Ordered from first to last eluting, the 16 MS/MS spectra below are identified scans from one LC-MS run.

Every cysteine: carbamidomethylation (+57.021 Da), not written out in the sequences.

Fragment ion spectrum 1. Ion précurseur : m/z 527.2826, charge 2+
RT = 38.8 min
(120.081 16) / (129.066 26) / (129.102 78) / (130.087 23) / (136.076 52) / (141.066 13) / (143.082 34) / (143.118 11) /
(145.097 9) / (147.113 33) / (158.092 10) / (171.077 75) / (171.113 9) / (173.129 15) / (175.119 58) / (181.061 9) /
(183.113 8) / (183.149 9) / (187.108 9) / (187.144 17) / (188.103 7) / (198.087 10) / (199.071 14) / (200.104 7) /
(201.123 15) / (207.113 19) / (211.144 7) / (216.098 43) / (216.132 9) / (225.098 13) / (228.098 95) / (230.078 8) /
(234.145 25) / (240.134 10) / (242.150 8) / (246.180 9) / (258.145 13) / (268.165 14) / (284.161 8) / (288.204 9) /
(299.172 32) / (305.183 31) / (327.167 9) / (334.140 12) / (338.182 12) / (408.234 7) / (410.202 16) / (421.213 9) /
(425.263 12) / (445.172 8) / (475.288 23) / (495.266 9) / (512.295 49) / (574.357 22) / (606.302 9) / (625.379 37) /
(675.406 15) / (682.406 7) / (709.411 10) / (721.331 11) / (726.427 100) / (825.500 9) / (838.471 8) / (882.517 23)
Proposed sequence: TNYTVGIASK (prob. 99%)
PTMs: none; Chemical formula: C46H76N12O16
Interpreted peaks:
129.102: y1-18
130.087: y1-17
136.076: immonium Y
147.113: y1
188.103: a2
198.087: b2-18
199.071: b2-17
216.098: b2
216.132: y2-18
234.145: y2
240.134: int. TVG-18
242.150: int. GIA
258.145: int. TVG
305.183: y3
475.288: y5
574.357: y6
675.406: y7
838.471: y8

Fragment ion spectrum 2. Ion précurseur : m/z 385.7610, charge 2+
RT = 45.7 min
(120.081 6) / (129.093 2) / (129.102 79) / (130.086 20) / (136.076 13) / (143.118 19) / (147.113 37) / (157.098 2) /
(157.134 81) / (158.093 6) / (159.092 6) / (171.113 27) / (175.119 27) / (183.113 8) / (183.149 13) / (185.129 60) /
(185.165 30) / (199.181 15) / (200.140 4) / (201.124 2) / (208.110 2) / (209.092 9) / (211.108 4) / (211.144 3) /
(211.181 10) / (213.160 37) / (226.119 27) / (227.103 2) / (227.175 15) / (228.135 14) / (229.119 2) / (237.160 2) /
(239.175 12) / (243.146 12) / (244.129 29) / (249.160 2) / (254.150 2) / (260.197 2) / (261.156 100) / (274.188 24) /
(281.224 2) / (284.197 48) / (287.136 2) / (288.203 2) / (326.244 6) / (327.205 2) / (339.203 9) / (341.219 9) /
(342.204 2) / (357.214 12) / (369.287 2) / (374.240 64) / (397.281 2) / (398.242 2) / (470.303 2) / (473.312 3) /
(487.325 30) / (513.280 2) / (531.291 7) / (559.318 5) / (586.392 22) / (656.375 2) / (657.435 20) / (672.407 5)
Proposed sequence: IAVILNK (prob. 99%)
PTMs: none; Chemical formula: C36H67N9O9
Interpreted peaks:
129.102: y1-18
130.086: y1-17
143.118: int. AV-28
147.113: y1
157.134: a2
171.113: int. AV
185.129: b2
185.165: int. VI-28
199.181: int. IL-28
200.140: int. LN-28
213.160: int. VI
227.175: int. IL
228.135: int. LN
243.146: y2-18
244.129: y2-17
261.156: y2
284.197: b3
326.244: int. VIL
341.219: int. ILN
357.214: y3-17
369.287: a4
374.240: y3
397.281: b4
470.303: y4-17
487.325: y4
586.392: y5
657.435: y6

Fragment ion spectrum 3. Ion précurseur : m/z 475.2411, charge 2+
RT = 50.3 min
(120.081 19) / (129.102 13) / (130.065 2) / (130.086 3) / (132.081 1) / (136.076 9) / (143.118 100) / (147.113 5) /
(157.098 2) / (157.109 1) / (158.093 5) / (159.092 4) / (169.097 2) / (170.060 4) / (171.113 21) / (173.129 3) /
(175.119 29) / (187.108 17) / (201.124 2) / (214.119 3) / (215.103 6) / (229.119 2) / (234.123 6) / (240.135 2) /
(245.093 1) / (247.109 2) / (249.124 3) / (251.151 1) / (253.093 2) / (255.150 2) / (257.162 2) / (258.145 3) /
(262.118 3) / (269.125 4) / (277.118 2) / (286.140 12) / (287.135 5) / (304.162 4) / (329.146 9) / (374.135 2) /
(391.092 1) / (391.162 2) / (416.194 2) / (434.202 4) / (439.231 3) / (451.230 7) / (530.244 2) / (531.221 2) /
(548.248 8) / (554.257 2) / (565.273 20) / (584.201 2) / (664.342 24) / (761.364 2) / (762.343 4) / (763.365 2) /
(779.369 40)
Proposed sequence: GIDVNFER (prob. 99%)
PTMs: none; Chemical formula: C41H64N12O14
Interpreted peaks:
120.081: immonium F
143.118: a2
157.109: y1-18
158.093: y1-17
171.113: b2
175.119: y1
187.108: int. DV-28
201.124: int. ID-28
214.119: int. VN
215.103: int. DV
229.119: int. ID
234.123: int. NF-28
249.124: int. FE-28
258.145: a3
262.118: int. NF
277.118: int. FE
286.140: b3
287.135: y2-17
304.162: y2
329.146: int. DVN
391.162: int. NFE
434.202: y3-17
451.230: y3
548.248: y4-17
565.273: y4
664.342: y5
761.364: y6-18
762.343: y6-17
779.369: y6

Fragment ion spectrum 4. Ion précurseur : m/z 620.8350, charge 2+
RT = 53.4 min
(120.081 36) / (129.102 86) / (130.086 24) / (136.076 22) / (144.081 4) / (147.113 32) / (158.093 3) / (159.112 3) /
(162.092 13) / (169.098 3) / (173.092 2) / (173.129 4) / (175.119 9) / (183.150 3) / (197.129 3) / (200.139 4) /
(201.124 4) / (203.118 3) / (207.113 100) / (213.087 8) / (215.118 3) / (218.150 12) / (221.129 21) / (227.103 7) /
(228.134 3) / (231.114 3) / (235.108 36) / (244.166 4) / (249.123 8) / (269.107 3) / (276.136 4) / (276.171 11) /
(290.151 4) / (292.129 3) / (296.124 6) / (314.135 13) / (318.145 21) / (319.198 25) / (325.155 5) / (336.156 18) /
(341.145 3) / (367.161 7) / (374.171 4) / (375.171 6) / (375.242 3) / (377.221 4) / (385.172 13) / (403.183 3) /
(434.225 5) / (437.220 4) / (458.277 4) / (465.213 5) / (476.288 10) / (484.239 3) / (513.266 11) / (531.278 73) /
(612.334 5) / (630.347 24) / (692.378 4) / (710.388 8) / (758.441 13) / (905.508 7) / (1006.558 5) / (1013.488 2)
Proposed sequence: SFTFKVPDTAK (prob. 99%)
PTMs: none; Chemical formula: C58H89N13O17
Interpreted peaks:
120.081: immonium F
129.102: y1-18
130.086: y1-17
147.113: y1
173.092: int. TA
197.129: int. VP
200.139: y2-18
201.124: y2-17
207.113: a2
213.087: int. PD
218.150: y2
221.129: int. FT-28
231.114: int. FT-18
235.108: b2
249.123: int. FT
276.171: int. FK
296.124: int. PDT-18
314.135: int. PDT
318.145: b3-18
319.198: y3
336.156: b3
375.242: int. FKV
377.221: int. TFK
385.172: int. PDTA
434.225: y4
465.213: b4-18
476.288: int. TFKV
513.266: y5-18
531.278: y5
612.334: y6-18
630.347: y6
692.378: b6-18
710.388: b6
758.441: y7
905.508: y8
1006.558: y9

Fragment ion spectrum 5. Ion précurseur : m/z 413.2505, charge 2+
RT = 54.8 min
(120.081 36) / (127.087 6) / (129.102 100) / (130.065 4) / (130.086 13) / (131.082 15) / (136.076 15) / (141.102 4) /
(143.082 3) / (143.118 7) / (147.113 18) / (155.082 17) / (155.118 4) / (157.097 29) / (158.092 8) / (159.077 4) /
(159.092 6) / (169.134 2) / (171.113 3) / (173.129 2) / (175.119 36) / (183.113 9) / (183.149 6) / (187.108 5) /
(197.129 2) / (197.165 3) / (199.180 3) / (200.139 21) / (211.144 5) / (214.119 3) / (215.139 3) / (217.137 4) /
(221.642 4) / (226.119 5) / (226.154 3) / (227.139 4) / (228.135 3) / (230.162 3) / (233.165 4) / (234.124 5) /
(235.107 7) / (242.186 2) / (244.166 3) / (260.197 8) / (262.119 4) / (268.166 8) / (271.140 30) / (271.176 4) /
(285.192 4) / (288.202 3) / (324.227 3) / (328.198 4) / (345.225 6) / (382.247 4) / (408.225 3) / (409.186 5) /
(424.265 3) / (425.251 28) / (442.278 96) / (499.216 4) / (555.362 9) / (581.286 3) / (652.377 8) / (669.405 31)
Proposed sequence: GVNIPGLR (prob. 99%)
PTMs: none; Chemical formula: C36H64N12O10
Interpreted peaks:
127.087: int. PG-28
129.102: a2
143.118: int. GL-28
155.082: int. PG
157.097: b2
158.092: y1-17
171.113: int. GL
175.119: y1
183.149: int. IP-28
200.139: int. NI-28
211.144: int. IP
214.119: int. VN
221.642: y4^2+
228.135: int. NI
268.166: int. IPG
271.140: b3
271.176: y2-17
288.202: y2
328.198: y3-17
345.225: y3
424.265: y4-18
425.251: y4-17
442.278: y4
555.362: y5
652.377: y6-17
669.405: y6

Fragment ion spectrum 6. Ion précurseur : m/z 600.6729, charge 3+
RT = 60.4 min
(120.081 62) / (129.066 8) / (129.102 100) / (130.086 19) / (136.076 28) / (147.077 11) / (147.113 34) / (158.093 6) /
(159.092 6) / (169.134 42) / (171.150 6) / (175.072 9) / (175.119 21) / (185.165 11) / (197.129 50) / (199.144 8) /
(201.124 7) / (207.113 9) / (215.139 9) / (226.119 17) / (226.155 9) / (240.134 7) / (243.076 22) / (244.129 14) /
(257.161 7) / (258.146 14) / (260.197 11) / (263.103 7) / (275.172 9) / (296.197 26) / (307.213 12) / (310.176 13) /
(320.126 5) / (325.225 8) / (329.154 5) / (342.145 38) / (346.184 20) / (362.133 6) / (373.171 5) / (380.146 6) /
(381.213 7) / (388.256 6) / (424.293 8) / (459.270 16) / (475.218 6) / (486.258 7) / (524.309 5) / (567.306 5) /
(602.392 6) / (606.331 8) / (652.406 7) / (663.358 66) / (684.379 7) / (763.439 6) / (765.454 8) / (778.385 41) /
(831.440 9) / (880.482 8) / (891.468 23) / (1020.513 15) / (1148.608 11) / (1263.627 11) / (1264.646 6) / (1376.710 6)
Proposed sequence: KPVVIDKEIDGFIGNR (prob. 99%)
PTMs: none; Chemical formula: C81H134N22O24
Interpreted peaks:
120.081: immonium F
158.093: y1-17
175.119: y1
226.155: b2
296.197: int. PVV
307.213: b3-18
320.126: int. DGF
325.225: b3
329.154: y3-17
346.184: y3
373.171: int. DKE
424.293: b4
459.270: y4
486.258: int. IDKE
524.309: int. PVVID
606.331: y5
652.406: b6
663.358: y6
778.385: y7
891.468: y8
1020.513: y9
1148.608: y10
1263.627: y11
1376.710: y12

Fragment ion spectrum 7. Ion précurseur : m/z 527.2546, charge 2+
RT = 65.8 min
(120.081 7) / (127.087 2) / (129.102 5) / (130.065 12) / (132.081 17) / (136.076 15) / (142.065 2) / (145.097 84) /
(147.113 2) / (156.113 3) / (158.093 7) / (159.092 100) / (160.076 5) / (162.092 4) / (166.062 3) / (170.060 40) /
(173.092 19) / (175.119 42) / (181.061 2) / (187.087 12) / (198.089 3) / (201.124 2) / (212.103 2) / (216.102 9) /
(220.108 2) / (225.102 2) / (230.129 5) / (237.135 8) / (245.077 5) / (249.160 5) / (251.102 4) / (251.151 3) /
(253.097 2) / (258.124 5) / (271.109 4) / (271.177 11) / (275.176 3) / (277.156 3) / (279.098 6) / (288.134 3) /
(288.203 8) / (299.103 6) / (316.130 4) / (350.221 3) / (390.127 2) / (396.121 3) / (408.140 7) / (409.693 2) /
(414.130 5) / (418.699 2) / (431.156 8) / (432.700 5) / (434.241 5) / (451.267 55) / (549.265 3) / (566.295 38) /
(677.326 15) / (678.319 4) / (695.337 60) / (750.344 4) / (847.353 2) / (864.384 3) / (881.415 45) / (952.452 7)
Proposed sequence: TAWEDYLR (prob. 99%)
PTMs: none; Chemical formula: C48H68N12O15
Interpreted peaks:
136.076: immonium Y
145.097: a2
158.093: y1-17
159.092: immonium W
173.092: b2
175.119: y1
230.129: int. AW-28
245.077: int. ED
249.160: int. YL-28
251.102: int. DY-28
258.124: int. AW
271.177: y2-17
277.156: int. YL
279.098: int. DY
288.134: int. WE-28
288.203: y2
316.130: int. WE
390.127: int. EDY-18
408.140: int. EDY
431.156: int. WED
432.700: y6-17^2+
434.241: y3-17
451.267: y3
549.265: y4-17
566.295: y4
677.326: y5-18
695.337: y5
864.384: y6-17
881.415: y6
952.452: y7

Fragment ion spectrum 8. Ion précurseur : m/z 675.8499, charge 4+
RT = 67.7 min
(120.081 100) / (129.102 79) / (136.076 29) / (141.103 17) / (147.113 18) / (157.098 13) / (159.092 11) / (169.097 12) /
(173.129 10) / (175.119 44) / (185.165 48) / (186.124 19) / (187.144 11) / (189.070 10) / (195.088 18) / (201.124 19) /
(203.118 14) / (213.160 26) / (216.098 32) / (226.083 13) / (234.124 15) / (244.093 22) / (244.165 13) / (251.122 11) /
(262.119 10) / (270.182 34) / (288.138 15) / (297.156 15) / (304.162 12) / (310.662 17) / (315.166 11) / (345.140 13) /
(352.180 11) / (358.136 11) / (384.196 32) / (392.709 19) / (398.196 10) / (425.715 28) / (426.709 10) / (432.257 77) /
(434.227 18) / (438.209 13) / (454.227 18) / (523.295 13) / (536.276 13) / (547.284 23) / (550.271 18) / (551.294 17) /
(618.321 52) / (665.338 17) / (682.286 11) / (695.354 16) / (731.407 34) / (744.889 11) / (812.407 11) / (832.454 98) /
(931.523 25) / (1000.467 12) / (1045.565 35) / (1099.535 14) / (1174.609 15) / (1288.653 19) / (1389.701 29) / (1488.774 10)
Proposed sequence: HGKDINFMGVIVTNENVTLADKER (prob. 99%)
PTMs: none; Chemical formula: C116H190N34O38S
Interpreted peaks:
120.081: immonium F
129.102: int. GV-28
157.098: int. GV
173.129: int. VT-28
175.119: y1
185.165: int. VI-28
186.124: int. GK
189.070: int. MG
195.088: b2
201.124: int. VT
213.160: int. VI
216.098: int. TN
226.083: int. NE-18
234.124: int. NF-28
244.093: int. NE
262.119: int. NF
270.182: int. GVI
288.138: int. MGV
297.156: int. VTN-18
304.162: y2
315.166: int. VTN
345.140: int. TNE
358.136: int. NEN
398.196: b7-17^2+
432.257: y3
438.209: b4
547.284: y4
550.271: b10^2+
551.294: b5
618.321: y5
665.338: b6
695.354: y12^2+
731.407: y6
744.889: y13^2+
812.407: b7
832.454: y7
931.523: y8
1000.467: b9
1045.565: y9
1099.535: b10
1174.609: y10
1288.653: y11
1389.701: y12
1488.774: y13

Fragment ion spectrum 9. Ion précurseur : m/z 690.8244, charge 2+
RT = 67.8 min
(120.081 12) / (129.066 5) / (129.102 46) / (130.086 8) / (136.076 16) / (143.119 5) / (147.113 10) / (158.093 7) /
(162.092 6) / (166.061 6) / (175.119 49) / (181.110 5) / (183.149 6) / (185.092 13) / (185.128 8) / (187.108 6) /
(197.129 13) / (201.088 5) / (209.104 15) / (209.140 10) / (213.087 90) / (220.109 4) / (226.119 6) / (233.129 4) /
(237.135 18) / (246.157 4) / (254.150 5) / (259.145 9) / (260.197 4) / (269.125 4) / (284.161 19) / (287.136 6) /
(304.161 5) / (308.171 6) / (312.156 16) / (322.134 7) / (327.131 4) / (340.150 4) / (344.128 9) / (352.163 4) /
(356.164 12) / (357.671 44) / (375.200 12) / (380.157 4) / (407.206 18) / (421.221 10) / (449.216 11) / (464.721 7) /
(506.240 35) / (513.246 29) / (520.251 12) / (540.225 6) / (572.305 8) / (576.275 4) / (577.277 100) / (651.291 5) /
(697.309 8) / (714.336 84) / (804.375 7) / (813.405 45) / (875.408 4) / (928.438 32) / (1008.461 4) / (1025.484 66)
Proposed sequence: [Gln->pyro-Glu]-QLMPDVHAMAER (prob. 99%)
PTMs: cyclisation to pyroglutamate on the N-terminus; Chemical formula: C58H93N17O18S2
Interpreted peaks:
158.093: y1-17
175.119: y1
181.110: int. HA-28
185.092: int. PD-28
197.129: a2
201.088: int. AE
209.104: int. HA
209.140: int. VH-28
213.087: int. PD
237.135: int. VH
287.136: y2-17
304.161: y2
308.171: int. VHA
312.156: int. PDV
344.128: int. MPD
352.163: int. DVH
356.164: b3
357.671: y6^2+
375.200: y3
407.206: y7^2+
449.216: int. PDVH
464.721: y8^2+
506.240: y4
513.246: y9^2+
520.251: int. PDVHA
577.277: y5
651.291: int. PDVHAM
697.309: y6-17
714.336: y6
804.375: b7
813.405: y7
875.408: b8
928.438: y8
1008.461: y9-17
1025.484: y9

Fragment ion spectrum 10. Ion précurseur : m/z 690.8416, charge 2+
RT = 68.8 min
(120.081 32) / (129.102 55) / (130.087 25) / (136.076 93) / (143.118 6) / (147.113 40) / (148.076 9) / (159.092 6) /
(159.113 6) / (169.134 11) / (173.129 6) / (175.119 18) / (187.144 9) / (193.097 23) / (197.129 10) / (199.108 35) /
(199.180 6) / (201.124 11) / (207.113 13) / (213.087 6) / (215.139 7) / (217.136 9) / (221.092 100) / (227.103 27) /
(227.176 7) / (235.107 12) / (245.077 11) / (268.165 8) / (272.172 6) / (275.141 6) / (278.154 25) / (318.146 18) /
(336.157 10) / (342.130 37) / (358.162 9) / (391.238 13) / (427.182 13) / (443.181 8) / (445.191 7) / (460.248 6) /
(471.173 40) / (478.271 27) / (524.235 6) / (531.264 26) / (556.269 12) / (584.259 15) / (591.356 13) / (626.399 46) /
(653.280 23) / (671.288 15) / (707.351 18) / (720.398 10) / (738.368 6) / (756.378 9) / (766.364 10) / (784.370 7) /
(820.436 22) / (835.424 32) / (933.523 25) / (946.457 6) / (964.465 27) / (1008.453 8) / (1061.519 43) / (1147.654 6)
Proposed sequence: YGVPEDELSLMK (prob. 99%)
PTMs: none; Chemical formula: C61H97N13O21S
Interpreted peaks:
129.102: y1-18
130.087: y1-17
136.076: immonium Y
147.113: y1
169.134: int. VP-28
173.129: int. LS-28
193.097: a2
197.129: int. VP
199.108: int. PE-28
201.124: int. LS
221.092: b2
227.103: int. PE
245.077: int. ED
278.154: y2
342.130: int. PED
358.162: int. DEL
391.238: y3
445.191: int. DELS
471.173: int. PEDE
478.271: y4
531.264: y9^2+
584.259: int. PEDEL
591.356: y5
671.288: int. PEDELS
720.398: y6
835.424: y7
946.457: y8-18
964.465: y8
1061.519: y9

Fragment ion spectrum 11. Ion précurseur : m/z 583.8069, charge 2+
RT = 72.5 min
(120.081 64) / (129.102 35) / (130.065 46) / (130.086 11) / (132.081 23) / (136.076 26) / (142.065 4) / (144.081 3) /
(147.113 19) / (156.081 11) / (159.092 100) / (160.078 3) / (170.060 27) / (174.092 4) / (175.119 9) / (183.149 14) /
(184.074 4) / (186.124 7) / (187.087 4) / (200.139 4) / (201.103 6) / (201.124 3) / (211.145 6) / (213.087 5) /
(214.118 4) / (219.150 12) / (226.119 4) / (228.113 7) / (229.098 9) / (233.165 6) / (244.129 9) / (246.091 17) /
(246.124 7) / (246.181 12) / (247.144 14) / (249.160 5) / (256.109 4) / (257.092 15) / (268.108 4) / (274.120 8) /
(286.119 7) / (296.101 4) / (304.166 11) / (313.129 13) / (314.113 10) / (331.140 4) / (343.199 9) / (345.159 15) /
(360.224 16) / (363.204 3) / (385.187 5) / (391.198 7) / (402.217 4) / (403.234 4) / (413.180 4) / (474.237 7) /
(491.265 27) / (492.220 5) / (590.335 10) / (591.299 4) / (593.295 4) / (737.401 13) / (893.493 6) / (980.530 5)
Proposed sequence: WSGVFVMNVK (prob. 99%)
PTMs: none; Chemical formula: C55H83N13O13S
Interpreted peaks:
120.081: immonium F
129.102: y1-18
130.086: y1-17
147.113: y1
159.092: immonium W
186.124: int. NV-28
214.118: int. NV
219.150: int. VF-28
226.119: int. SGV-18
244.129: int. SGV
246.091: int. MN
246.124: a2
246.181: y2
247.144: int. VF
256.109: b2-18
274.120: b2
304.166: int. GVF
313.129: b3-18
331.140: b3
343.199: y3-17
345.159: int. VMN
360.224: y3
391.198: int. SGVF
403.234: int. GVFV
474.237: y4-17
491.265: y4
590.335: y5
737.401: y6
893.493: y8
980.530: y9

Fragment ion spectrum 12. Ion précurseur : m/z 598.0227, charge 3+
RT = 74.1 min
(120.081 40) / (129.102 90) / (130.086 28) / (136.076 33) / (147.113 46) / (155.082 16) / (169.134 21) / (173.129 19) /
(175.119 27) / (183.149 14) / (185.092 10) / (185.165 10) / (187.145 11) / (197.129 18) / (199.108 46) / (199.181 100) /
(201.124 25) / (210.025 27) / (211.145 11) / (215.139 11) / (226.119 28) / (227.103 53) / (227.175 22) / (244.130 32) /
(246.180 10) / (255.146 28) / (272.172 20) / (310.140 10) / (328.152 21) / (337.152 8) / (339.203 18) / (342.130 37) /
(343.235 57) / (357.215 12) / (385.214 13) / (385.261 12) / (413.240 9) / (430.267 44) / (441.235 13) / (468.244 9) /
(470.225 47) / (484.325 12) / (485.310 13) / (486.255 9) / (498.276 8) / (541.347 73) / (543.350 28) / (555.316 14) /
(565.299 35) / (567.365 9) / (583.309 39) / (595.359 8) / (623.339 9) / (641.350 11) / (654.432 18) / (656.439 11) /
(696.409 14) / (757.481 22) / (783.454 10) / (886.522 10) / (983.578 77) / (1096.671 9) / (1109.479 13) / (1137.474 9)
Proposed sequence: LLPEDKIPETILSPVK (prob. 99%)
PTMs: none; Chemical formula: C83H142N18O25
Interpreted peaks:
129.102: y1-18
130.086: y1-17
147.113: y1
199.181: a2
227.175: b2
246.180: y2
310.140: int. PET-18
328.152: int. PET
342.130: int. PED
343.235: y3
357.215: int. DKI
413.240: y4-17
430.267: y4
441.235: int. IPET
470.225: int. PEDK
486.255: int. EDKI
543.350: y5
583.309: int. PEDKI
641.350: int. PETILS
656.439: y6
757.481: y7
886.522: y8
983.578: y9
1096.671: y10

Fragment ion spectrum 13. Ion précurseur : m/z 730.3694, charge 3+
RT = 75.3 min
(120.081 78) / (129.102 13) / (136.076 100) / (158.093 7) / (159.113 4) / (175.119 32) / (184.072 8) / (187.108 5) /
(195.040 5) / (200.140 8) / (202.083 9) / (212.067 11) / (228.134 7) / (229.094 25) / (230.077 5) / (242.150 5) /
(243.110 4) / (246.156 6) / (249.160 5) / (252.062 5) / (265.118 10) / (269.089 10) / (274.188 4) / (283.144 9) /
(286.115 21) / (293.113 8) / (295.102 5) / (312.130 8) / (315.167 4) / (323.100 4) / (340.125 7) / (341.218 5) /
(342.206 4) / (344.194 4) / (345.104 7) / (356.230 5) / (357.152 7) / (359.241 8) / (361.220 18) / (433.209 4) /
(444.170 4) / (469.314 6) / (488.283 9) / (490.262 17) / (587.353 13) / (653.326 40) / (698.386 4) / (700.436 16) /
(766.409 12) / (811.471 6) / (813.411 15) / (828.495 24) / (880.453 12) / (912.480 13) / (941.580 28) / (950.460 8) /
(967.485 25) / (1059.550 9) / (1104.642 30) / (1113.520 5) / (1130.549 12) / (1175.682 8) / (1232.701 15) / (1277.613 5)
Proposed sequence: KNLINDDVFYSNLYESVR (prob. 99%)
PTMs: none; Chemical formula: C98H149N25O32
Interpreted peaks:
120.081: immonium F
136.076: immonium Y
158.093: y1-17
159.113: int. SV-28
175.119: y1
184.072: int. SN-18
187.108: int. SV
200.140: int. NL-28
202.083: int. SN
228.134: int. NL
230.077: int. ND
265.118: int. YE-28
274.188: y2
293.113: int. YE
315.167: int. SNL
341.218: int. NLI
344.194: y3-17
345.104: int. NDD
356.230: b3
361.220: y3
444.170: int. NDDV
469.314: b4
490.262: y4
653.326: y5
698.386: b6
766.409: y6
813.411: b7
880.453: y7
912.480: b8
950.460: y8-17
967.485: y8
1059.550: b9
1113.520: y9-17
1130.549: y9
1277.613: y10

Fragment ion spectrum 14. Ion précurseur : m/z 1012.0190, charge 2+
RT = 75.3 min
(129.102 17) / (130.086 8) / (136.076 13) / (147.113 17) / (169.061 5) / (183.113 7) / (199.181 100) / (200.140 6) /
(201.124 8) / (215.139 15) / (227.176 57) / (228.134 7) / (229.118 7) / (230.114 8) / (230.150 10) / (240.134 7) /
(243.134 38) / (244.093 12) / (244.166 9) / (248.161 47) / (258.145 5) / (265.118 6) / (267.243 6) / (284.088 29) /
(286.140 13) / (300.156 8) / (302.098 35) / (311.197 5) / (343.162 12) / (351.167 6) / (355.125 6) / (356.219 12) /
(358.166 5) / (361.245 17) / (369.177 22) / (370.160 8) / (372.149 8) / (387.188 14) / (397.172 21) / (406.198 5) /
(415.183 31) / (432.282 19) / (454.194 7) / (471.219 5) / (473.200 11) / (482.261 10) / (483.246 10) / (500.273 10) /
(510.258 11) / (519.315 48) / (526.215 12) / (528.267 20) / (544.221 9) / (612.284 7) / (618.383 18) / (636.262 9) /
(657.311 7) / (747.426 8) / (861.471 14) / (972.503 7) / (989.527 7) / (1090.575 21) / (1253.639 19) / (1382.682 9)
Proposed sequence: LLEGDLEYTQNEVSAITK (prob. 99%)
PTMs: none; Chemical formula: C88H143N21O33
Interpreted peaks:
129.102: y1-18
130.086: y1-17
136.076: immonium Y
147.113: y1
199.181: a2
201.124: int. DL-28
215.139: int. IT
227.176: b2
229.118: int. DL
230.114: int. TQ
230.150: y2-18
240.134: int. VSA-18
243.134: int. LE
244.093: int. NE
248.161: y2
258.145: int. VSA
265.118: int. YT
284.088: int. EGD-18
286.140: int. GDL
300.156: int. LEG
302.098: int. EGD
343.162: int. NEV
356.219: b3
361.245: y3
372.149: int. QNE
387.188: int. EVSA
406.198: int. LEY
415.183: int. LEGD
432.282: y4
471.219: int. QNEV
473.200: int. TQNE
500.273: a5
510.258: b5-18
519.315: y5
528.267: b5
618.383: y6
747.426: y7
861.471: y8
972.503: y9-17
989.527: y9
1090.575: y10
1253.639: y11
1382.682: y12

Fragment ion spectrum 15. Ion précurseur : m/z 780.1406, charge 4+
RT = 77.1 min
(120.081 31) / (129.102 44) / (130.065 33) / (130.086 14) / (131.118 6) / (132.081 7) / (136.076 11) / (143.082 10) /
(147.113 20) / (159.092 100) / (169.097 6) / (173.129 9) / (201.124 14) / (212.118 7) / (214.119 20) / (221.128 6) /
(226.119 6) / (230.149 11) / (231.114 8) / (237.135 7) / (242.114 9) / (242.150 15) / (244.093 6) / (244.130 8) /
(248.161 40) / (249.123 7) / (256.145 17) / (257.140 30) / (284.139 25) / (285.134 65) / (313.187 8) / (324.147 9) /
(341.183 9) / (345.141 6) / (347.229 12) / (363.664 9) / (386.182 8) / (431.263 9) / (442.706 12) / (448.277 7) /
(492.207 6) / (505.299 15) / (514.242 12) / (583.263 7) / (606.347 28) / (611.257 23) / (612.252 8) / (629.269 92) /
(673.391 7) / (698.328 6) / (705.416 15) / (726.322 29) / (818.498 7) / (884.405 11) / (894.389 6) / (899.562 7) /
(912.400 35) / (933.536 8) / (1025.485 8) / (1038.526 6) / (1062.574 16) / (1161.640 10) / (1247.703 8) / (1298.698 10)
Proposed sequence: HFTQDPWLQFEDKFHVEDIVTGTVTK (prob. 99%)
PTMs: none; Chemical formula: C144H209N35O43
Interpreted peaks:
120.081: immonium F
129.102: y1-18
130.086: y1-17
147.113: y1
159.092: immonium W
173.129: int. VT-28
201.124: int. VT
221.128: int. FT-28
230.149: y2-18
231.114: int. FT-18
237.135: int. HV
242.150: int. LQ
244.093: int. QD
244.130: int. DK
248.161: y2
249.123: int. FT
256.145: int. PW-28
257.140: a2
284.139: int. PW
285.134: b2
345.141: int. TQD
347.229: y3
363.664: b6^2+
386.182: b3
448.277: y4
492.207: int. FTQD
505.299: y5
514.242: b4
606.347: y6
611.257: b5-18
629.269: b5
698.328: a6
705.416: y7
726.322: b6
818.498: y8
884.405: a7
894.389: b7-18
912.400: b7
1025.485: b8
1038.526: y18-17^2+
1062.574: y10
1161.640: y11
1298.698: y12

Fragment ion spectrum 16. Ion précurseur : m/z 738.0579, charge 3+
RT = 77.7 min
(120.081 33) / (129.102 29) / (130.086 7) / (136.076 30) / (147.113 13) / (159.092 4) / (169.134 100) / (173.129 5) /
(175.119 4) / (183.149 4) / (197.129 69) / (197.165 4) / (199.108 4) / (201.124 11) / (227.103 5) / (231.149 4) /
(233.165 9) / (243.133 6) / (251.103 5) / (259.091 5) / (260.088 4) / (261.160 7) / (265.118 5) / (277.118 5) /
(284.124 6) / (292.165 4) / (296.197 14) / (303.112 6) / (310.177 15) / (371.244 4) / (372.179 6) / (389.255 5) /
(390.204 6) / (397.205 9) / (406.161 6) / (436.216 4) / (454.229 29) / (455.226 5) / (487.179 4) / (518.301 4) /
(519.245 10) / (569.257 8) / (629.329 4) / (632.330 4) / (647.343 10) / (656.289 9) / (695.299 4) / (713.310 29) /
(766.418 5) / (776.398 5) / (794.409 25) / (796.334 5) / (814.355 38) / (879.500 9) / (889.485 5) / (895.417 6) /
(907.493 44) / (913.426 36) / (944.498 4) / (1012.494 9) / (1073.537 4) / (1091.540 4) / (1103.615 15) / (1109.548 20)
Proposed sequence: KFLEEFLPVPVVTGSDGSYK (prob. 99%)
PTMs: none; Chemical formula: C104H158N22O31
Interpreted peaks:
120.081: immonium F
129.102: y1-18
130.086: y1-17
136.076: immonium Y
147.113: y1
169.134: int. PV-28
173.129: int. VT-28
197.129: int. PV
199.108: y3^2+
201.124: int. VT
233.165: int. FL-28
243.133: int. LE
251.103: int. SY
259.091: int. EE
260.088: int. GSD
261.160: int. FL
277.118: int. EF
292.165: y2-18
296.197: int. VPV
310.177: y2
371.244: b3-18
372.179: int. LEE
389.255: b3
390.204: int. FLE
397.205: y3
406.161: int. EEF
436.216: y4-18
454.229: y4
518.301: b4
519.245: int. FLEE
569.257: y5
629.329: b5-18
647.343: b5
656.289: y6
695.299: y7-18
713.310: y7
766.418: a6
776.398: b6-18
794.409: b6
814.355: y8
879.500: a7
889.485: b7-18
895.417: y9-18
907.493: b7
913.426: y9
1012.494: y10
1091.540: y11-18
1103.615: b9
1109.548: y11

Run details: The biological source of the sample is Treponema denticola ATCC 35405. Label-free proteomics of Treponema denticola outer membrane vesicles and cellular fractions to localise outer membrane proteins and lipoproteins. Whole cell samples are compared with other fractions across replicates. Sample details: strain: ATCC 35405. Enzyme: trypsin. Fragmentation by HCD; spectra measured on Q Exactive.